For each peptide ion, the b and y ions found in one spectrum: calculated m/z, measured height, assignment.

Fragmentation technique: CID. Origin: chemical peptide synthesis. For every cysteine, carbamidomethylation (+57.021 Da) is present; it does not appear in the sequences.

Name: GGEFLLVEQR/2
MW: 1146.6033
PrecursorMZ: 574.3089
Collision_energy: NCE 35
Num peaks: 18
175.12 4 y1
244.09 5 b3
303.18 22 y2
391.16 11 b4
432.22 100 y3
452.77 7 y7 2+
504.25 59 b5
517.29 12 y8 2+
531.29 100 y4
545.80 41 y9 2+
617.33 82 b6
644.37 94 y5
716.40 88 b7
757.46 32 y6
845.44 24 b8
904.53 16 y7
973.50 15 b9
1033.57 3 y8

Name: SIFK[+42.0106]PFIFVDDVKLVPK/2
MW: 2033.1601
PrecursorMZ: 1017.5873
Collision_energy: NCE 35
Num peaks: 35
343.23 2 y3
348.19 3 b3
456.32 3 y4
518.30 15 b4
580.34 1 y10 2+
584.41 4 y5
615.35 2 b5
618.84 3 b10 2+
636.88 2 y11 2+
676.35 2 b11 2+
683.48 8 y6
710.42 2 y12 2+
758.94 24 y13 2+
762.42 4 b6
798.51 8 y7
844.00 38 y14 2+
846.47 6 b14 2+
875.50 10 b7
896.01 4 b15 2+
913.54 13 y8
917.53 43 y15 2+
944.53 2 b16 2+
1121.64 2 b9
1159.67 30 y10
1236.67 4 b10
1272.76 8 y11
1351.69 5 b11
1419.82 6 y12
1450.76 4 b12
1516.88 100 y13
1578.86 1 b13
1686.98 2 y14
1691.94 4 b14
1791.01 31 b15
1834.05 1 y15

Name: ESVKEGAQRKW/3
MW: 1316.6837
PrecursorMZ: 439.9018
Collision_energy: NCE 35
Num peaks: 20
205.10 11 y1
309.18 2 y4 2+
315.66 4 b6 2+
316.15 8 b3
333.19 8 y2
344.70 11 y5 2+
373.21 51 y6 2+
444.25 4 b4
489.29 8 y3
493.26 38 b9 2+
501.78 91 y8 2+
551.31 66 y9 2+
557.30 49 b10 2+
573.29 19 b5
594.83 100 y10 2+
617.35 11 y4
630.31 4 b6
688.39 6 y5
745.41 8 y6
874.45 6 y7

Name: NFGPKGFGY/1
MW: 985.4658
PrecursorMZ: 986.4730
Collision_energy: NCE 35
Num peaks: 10
319.14 2 b3
416.19 2 b4
544.29 33 b5
571.29 11 y5
601.31 18 b6
668.34 60 y6
725.36 100 y7
748.38 80 b7
805.40 79 b8
872.43 37 y8

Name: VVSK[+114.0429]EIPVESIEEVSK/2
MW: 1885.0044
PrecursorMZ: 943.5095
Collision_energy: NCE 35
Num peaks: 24
333.21 1 y3
462.26 2 y4
510.27 1 y9 2+
528.31 2 b4
591.30 3 y5
657.36 7 b5
704.38 1 y6
770.44 41 b6
791.41 6 y7
800.93 7 y13 2+
844.44 25 y14 2+
867.49 1 b7
893.98 2 y15 2+
920.46 6 y8
966.56 3 b8
1019.53 2 y9
1095.60 3 b9
1116.58 100 y10
1229.66 19 y11
1295.72 1 b11
1358.70 12 y12
1424.76 1 b12
1553.81 1 b13
1652.87 3 b14

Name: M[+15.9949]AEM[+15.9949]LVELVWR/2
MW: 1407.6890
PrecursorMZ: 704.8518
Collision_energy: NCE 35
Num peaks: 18
219.08 7 b2
348.12 12 b3
361.20 100 y2
460.27 58 y3
495.16 8 b4
531.29 4 y8 2+
573.35 66 y4
595.82 11 y9 2+
608.24 30 b5
801.46 59 y6
836.35 25 b7
914.55 24 y7
949.44 43 b8
1048.51 89 b9
1061.58 35 y8
1190.62 22 y9
1234.58 13 b10
1261.66 7 y10

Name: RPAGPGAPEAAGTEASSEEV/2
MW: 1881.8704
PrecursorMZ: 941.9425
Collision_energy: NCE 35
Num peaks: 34
325.20 2 b3
382.22 2 b4
463.20 2 y4
536.29 3 b6
550.24 4 y5
607.33 37 b7
621.27 7 y6
631.81 2 b14 2+
667.33 9 b15 2+
704.38 1 b8
710.84 15 b16 2+
750.32 5 y7
754.36 5 b17 2+
818.88 45 b18 2+
833.43 15 b9
851.36 3 y8
883.40 100 b19 2+
904.46 21 b10
908.38 12 y9
975.50 34 b11
979.42 7 y10
1032.52 7 b12
1050.46 8 y11
1133.57 17 b13
1262.61 22 b14
1276.55 28 y13
1333.65 26 b15
1347.59 2 y14
1420.68 14 b16
1501.67 3 y16
1507.71 6 b17
1558.69 7 y17
1629.72 6 y18
1636.76 2 b18